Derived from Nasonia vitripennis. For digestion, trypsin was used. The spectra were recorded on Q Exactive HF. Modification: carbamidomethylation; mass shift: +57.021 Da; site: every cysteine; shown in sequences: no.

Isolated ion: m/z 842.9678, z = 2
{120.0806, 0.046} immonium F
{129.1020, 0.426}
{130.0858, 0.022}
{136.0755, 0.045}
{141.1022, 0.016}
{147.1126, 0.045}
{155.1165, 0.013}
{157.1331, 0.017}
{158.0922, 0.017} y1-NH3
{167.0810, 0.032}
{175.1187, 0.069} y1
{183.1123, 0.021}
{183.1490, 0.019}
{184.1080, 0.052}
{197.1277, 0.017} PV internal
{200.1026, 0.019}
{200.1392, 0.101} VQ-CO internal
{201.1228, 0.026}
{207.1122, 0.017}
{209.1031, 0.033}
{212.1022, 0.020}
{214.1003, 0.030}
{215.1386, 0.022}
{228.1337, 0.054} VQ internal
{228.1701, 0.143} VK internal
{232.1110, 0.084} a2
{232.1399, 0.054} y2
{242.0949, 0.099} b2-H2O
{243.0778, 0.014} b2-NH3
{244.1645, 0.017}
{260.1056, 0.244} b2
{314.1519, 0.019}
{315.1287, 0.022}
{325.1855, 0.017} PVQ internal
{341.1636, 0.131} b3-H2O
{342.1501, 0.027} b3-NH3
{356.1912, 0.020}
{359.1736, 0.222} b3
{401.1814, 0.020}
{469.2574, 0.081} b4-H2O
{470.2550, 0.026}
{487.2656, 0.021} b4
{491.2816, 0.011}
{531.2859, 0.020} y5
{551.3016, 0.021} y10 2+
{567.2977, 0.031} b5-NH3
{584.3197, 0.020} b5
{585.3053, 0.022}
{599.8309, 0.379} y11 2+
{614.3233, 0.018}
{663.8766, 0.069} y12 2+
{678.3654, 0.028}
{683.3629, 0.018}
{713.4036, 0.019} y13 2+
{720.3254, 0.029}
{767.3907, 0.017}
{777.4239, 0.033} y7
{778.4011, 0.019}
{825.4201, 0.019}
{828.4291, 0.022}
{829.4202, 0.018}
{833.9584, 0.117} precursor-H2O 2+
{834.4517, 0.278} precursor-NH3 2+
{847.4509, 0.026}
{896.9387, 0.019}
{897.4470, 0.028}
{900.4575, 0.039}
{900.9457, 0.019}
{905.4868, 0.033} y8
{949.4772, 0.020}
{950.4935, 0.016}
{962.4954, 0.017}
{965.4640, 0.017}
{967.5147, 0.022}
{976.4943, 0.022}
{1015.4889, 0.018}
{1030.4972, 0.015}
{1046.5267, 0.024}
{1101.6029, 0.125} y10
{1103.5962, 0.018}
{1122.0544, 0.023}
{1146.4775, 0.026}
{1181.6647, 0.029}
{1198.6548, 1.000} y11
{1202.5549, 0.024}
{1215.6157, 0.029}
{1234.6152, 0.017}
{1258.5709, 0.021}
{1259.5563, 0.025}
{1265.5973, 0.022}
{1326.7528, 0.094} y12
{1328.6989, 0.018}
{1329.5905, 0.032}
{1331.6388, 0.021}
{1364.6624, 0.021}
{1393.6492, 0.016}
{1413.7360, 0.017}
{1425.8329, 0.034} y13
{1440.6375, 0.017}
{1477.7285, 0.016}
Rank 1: QMVKPPVQVFGLEGR, probability 99%
Modifications: none | Chemical formula: C76H125N21O20S | Bonds covered: 9 of 14 | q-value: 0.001 | Protein: Oligomycin sensitivity conferral protein (100117146, A0A7M6UP33) | Location: 21-35 | Organism: Nasonia vitripennis | Termini: one end was not made by the enzyme